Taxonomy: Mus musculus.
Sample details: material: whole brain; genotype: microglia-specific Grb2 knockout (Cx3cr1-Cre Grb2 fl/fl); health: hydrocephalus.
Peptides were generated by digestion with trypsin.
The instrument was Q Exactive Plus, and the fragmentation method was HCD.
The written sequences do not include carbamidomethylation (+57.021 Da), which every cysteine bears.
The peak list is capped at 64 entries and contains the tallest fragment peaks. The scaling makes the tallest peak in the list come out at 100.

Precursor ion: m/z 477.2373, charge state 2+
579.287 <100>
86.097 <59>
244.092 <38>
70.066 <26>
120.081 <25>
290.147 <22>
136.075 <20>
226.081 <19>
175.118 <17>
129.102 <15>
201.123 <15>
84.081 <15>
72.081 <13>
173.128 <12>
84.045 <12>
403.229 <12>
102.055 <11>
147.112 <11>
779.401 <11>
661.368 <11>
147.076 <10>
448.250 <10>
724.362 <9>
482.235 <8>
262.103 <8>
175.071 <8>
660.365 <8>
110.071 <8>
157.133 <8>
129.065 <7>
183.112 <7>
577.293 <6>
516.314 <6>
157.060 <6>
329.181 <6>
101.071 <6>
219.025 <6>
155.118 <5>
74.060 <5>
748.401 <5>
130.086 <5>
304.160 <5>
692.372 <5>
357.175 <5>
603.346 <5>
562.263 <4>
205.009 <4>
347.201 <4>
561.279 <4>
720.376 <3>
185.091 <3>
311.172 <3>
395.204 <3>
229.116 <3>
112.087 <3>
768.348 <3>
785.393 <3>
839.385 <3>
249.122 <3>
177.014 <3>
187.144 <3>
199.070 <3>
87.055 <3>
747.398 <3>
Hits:
#1 SSSLPSYGR	99%
Modifications: none; Molecular formula: C40H64N12O15; Calculated mass: 952.4614 Da; Error: -1.4 ppm; Share of listed intensity explained: 57%; Bond coverage: 6 of 8; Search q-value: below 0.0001; Taxon: Mus musculus
Fragment assignments: 70.066 [immonium P], 86.097 [immonium L/I], 112.087 [immonium R-NH3], 136.075 [immonium Y], 147.076 [a2], 157.060 [b2-H2O], 173.128 [int(SL-CO)], 175.071 [b2], 175.118 [y1], 183.112 [int(SL-H2O)], 185.091 [int(PS)], 201.123 [int(SL)], 244.092 [b3-H2O], 262.103 [b3], 290.147 [y5^2], 357.175 [b4-H2O], 395.204 [y3], 482.235 [y4], 561.279 [y5-H2O], 562.263 [y5-NH3], 579.287 [y5], 692.372 [y6], 779.401 [y7]
Further peaks fit a co-eluting peptide: EVFETATR, charge 2, m/z 476.74; its peaks: 229.116 [b2], 347.201 [y3], 448.250 [y4], 577.293 [y5], 724.362 [y6]